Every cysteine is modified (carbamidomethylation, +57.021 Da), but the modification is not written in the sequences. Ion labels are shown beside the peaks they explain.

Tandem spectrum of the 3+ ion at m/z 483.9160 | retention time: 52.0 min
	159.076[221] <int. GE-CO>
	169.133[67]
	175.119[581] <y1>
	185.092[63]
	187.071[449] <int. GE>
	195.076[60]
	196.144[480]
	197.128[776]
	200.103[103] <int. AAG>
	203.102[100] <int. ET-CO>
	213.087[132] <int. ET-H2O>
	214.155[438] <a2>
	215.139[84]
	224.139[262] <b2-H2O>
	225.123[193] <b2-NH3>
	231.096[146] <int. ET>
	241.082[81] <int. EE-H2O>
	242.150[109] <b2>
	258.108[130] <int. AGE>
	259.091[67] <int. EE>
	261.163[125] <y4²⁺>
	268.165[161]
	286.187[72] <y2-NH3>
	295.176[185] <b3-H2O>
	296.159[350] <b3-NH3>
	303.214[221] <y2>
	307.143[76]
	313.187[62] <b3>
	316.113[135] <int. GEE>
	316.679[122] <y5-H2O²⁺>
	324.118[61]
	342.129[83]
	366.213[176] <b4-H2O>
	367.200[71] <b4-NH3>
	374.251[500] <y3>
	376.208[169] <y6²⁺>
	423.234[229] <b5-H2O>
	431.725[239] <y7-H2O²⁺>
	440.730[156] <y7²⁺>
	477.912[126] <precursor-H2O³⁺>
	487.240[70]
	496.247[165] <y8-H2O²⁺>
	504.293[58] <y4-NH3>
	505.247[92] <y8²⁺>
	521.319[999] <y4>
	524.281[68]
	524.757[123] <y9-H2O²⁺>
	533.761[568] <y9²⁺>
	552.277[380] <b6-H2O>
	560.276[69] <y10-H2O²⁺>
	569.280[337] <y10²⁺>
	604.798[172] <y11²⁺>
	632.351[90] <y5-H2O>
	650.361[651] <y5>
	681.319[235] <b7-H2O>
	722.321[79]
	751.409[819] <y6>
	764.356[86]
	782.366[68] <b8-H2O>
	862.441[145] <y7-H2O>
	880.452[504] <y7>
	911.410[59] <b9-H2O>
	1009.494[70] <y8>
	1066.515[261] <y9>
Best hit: QLAAGEETEFAKR
Confidence in the match: confident
Modifications: none
Chemical formula: C62H100N18O22
Monoisotopic mass: 1448.7260 Da
Backbone bonds with an ion: 11 of 12
From protein: NADH:ubiquinone oxidoreductase 41 kD complex I subunit (nuoE, Q5LPR9)
Observed mass: 1448.726 Da
Residues the ladder does not order: Q1-L2

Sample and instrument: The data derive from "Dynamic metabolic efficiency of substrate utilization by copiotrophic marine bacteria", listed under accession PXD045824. Species in the dataset: Alteromonas macleodii and Ruegeria pomeroyi DSS-3. Conditions of this sample: strain: DSS-3; material: cells; medium: glucose + acetate. The protein sample was treated with trypsin for digestion. Spectrometer: Orbitrap Fusion.